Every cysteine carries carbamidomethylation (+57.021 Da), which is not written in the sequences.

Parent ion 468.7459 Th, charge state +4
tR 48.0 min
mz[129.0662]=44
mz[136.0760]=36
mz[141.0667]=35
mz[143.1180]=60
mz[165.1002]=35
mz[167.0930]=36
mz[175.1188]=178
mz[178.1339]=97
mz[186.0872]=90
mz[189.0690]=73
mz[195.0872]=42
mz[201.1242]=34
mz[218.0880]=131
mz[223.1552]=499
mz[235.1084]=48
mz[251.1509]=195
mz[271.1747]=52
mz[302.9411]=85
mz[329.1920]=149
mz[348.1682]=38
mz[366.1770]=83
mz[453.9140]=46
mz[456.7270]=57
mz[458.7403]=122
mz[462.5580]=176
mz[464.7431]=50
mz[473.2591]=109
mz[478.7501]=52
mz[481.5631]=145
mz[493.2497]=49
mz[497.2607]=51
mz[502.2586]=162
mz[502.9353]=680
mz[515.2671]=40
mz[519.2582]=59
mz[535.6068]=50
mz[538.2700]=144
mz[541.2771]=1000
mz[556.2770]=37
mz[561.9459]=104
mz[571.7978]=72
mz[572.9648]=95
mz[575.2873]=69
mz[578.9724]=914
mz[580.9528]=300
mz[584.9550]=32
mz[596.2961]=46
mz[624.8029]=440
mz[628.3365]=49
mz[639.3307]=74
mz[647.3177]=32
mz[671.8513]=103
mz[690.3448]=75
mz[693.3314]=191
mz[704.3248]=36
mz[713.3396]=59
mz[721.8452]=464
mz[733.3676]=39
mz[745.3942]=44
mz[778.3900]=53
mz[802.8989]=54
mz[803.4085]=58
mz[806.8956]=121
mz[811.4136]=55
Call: HIDFSLRSPYGGGRPGR - 99%
Molecular formula: C82H126N28O23 | Explained intensity: 55% | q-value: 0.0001 | Protein's organism: Homo sapiens | Precursor neutral mass: 1870.954 Da
Marked peaks: immonium Y (136.0760), y3^2 (165.1002), y1 (175.1188), internal SL (201.1242), a2 (223.1552), internal FS (235.1084), b2 (251.1509), y3 (329.1920), b3-H2O (348.1682), b3 (366.1770), y13^3 (453.9140), y9^2 (458.7403), b8^2 (478.7501), y10-H2O^2 (493.2497), y10^2 (502.2586), y14^3 (502.9353), b14^3 (515.2671), y15^3 (541.2771), y11-NH3^2 (571.7978), y16^3 (578.9724), y12-NH3^2 (628.3365), y7-NH3 (639.3307), y13-NH3^2 (671.8513), y15-NH3^2 (802.8989), y15^2 (811.4136)

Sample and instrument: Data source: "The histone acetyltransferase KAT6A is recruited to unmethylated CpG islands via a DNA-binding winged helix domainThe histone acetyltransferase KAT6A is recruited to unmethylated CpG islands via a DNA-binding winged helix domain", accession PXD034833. The sample derives from Homo sapiens. Sample conditions: strain: HEK293; material: cells; extract: FLAG immunoprecipitation. For digestion, trypsin was used. MS instrument: Q Exactive HF | fragmentation: HCD.